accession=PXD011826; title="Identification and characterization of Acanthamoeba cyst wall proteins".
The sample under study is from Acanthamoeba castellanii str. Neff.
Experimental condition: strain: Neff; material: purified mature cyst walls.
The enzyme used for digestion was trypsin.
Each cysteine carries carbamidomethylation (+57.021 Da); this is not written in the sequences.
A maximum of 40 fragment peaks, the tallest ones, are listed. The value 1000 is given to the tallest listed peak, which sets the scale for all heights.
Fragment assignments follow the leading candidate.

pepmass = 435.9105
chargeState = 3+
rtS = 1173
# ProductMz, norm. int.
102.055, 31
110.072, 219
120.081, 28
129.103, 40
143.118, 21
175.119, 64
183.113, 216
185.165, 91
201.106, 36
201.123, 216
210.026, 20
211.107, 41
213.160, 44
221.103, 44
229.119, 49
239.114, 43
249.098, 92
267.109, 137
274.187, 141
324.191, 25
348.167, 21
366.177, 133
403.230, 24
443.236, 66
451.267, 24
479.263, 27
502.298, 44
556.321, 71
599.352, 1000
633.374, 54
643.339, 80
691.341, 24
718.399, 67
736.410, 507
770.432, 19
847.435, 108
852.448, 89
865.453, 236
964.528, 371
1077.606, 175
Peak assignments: 175.119 [y1]; 274.187 [y2]; 403.230 [y3]; 502.298 [y4]; 599.352 [y5]; 736.410 [y6]; 865.453 [y7]; 964.528 [y8]; 1077.606 [y9]; 229.119 [b2]; 718.399 [y6-H2O]; 847.435 [y7-H2O]; 211.107 [b2-H2O]; 324.191 [b3-H2O]; 102.055 [a1]; 201.123 [a2]; 185.165 [int(VI-CO)]; 213.160 [int(VI)]; 239.114 [int(EH-CO)]; 249.098 [int(EH-H2O)]; 267.109 [int(EH)]; 348.167 [int(VEH-H2O)]; 366.177 [int(VEH)]; 479.263 [int(IVEH)]; 110.072 [imm. H]
Hits: {"EVIVEHPVEVR": "leaning, 70%", "EVLVEHPVEVR": "doubtful, 25%"}